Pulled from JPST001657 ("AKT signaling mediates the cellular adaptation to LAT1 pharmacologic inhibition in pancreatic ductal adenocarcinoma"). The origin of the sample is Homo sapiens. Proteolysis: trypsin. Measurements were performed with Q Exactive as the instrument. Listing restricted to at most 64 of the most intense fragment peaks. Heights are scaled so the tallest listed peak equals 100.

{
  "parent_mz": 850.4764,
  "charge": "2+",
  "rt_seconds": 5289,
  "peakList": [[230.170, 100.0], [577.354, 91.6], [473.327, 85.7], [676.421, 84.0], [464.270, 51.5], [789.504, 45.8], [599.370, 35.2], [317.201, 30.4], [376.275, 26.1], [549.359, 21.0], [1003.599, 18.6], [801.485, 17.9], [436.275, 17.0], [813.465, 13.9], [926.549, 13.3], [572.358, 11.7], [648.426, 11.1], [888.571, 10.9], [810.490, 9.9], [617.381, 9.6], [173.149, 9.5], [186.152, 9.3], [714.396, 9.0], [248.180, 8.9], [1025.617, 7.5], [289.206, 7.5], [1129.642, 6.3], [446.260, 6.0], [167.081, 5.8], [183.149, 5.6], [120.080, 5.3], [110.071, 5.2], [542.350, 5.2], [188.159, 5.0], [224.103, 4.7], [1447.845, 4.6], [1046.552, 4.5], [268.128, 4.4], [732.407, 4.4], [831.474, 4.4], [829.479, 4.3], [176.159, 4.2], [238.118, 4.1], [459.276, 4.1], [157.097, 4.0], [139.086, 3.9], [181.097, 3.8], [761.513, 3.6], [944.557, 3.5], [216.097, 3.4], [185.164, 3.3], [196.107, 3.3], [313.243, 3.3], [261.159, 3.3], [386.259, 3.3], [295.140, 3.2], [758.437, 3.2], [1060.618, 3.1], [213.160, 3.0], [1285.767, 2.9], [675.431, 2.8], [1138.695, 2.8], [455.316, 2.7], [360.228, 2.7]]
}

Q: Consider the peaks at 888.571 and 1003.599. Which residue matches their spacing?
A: The two peaks differ by 115.028; this matches aspartate (D), residue mass 115.027.

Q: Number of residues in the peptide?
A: 11 residues in total.

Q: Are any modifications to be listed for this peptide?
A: Yes, specifically a TMT 6/10/11-plex tag on the N-terminus, phosphorylation on S9 and a TMT 6/10/11-plex tag on K11.

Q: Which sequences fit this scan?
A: [TMT6plex]-SFLVIVDGS[Phospho]PK[TMT6plex] (prob. 99%)

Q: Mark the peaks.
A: 230.17 is tag ion; 577.35 is b3; 473.33 is y2; 676.42 is b4; 464.27 is b2; 789.50 is b5; 599.37 is y4-H3PO4; 317.20 is b1; 376.28 is y1; 549.36 is a3; 1003.60 is b7; 801.49 is precursor-H3PO4++; 436.28 is a2; 813.47 is y6-H3PO4; 926.55 is y7-H3PO4; 648.43 is a4; 888.57 is b6; 714.40 is y5-H3PO4; 1025.62 is y8-H3PO4; 289.21 is a1; 1129.64 is b9-H3PO4; 446.26 is b2-H2O; 120.08 is Imm-F; 542.35 is y3-H3PO4; 761.51 is a5; 185.16 is internal LV-CO; 261.16 is internal FL; 1060.62 is b8; 213.16 is internal LV; 1285.77 is y10-H3PO4; 1138.70 is y9-H3PO4; 455.32 is y2-H2O; 360.23 is internal FLV

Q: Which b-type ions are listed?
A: b1, b2, b3, b4, b5, b6, b7 and b8.

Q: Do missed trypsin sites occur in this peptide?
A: There are none.

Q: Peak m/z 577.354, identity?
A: Assignment for m/z 577.354: b3, i.e. the first 3 residues (SFL), charge 1+.